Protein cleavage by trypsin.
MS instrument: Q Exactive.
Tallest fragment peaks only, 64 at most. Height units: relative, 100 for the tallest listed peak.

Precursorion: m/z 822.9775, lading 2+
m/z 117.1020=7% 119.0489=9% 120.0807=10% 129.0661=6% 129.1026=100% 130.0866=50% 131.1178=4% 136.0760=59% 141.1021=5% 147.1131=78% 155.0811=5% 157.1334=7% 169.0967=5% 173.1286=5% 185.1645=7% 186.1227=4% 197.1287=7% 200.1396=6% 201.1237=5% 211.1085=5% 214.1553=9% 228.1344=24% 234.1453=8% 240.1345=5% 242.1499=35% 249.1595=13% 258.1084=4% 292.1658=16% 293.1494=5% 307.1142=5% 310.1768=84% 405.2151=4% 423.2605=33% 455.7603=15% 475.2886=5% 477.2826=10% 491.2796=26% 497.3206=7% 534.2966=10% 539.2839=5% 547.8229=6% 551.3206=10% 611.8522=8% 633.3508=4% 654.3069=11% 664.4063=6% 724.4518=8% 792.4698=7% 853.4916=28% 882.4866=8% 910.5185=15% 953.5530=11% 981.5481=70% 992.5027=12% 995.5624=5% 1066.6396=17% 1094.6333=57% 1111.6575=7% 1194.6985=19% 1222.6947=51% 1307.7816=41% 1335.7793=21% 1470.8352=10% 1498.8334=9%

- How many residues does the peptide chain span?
  It has 14 residues.

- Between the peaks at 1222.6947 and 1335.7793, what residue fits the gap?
  The two peaks differ by 113.0846; this matches leucine or isoleucine (L/I), residue mass 113.0841.

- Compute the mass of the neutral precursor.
  Evaluating 2 × (m/z − 1.00728) gives 1643.940 Da.

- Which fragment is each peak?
  129.0661  int GA
129.1026  y1-H2O
130.0866  y1-NH3
136.0760  Y immonium
147.1131  y1
200.1396  a2
211.1085  b2-NH3
214.1553  int QI-CO
228.1344  b2
242.1499  int QI
258.1084  int EGA
292.1658  y2-H2O
293.1494  y2-NH3
310.1768  y2
405.2151  int QLY
423.2605  y3
455.7603  b8++
491.2796  b9++
497.3206  b4
534.2966  y4-NH3
547.8229  b10++
551.3206  y4
611.8522  b11++
664.4063  y5
724.4518  b6
792.4698  y7
853.4916  b7
910.5185  b8
953.5530  a9
981.5481  b9
1066.6396  a10
1094.6333  b10
1194.6985  a11
1222.6947  b11
1307.7816  a12
1335.7793  b12
1498.8334  b13

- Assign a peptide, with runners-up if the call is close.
  VQIRNIEGALQLYK
Confidence: very strong, 99%

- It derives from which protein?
  Type II secretion system core protein G (gspG, A0A0K2GCE2), residues 79 to 92.

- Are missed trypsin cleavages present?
  The number of missed sites is 1: after R4.

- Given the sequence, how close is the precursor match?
  The theoretical m/z is 822.9752, which gives an error of +2.8 ppm.

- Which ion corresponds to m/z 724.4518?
  The ion at m/z 724.4518 is b6, corresponding to the first 6 residues (VQIRNI), charge 1+.